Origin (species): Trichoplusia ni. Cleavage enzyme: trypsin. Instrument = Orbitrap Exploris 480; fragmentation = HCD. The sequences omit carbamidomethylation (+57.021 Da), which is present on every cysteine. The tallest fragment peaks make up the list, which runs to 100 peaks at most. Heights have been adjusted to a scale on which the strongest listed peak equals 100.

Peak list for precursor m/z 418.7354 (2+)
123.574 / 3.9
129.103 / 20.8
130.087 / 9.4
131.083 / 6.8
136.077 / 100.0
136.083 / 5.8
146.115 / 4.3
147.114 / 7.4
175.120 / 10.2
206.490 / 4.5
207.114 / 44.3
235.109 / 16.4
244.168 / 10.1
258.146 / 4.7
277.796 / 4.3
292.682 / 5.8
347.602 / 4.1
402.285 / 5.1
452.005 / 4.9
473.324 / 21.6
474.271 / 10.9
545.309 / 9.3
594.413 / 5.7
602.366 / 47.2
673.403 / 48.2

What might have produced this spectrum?
* YAEAVRK (98%)

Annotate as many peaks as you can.
| m/z | ion |
|---|---|
| 129.103 | y1-18 |
| 130.087 | y1-17 |
| 136.077 | Y immonium |
| 147.114 | y1 |
| 207.114 | a2 |
| 235.109 | b2 |
| 292.682 | y5-18^2 |
| 402.285 | y3 |
| 473.324 | y4 |
| 602.366 | y5 |
| 673.403 | y6 |

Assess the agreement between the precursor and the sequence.
Taking 418.7349 as the calculated m/z, the error equals +1.2 ppm.

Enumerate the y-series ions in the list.
y1, y3, y4, y5 and y6.

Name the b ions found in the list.
b2.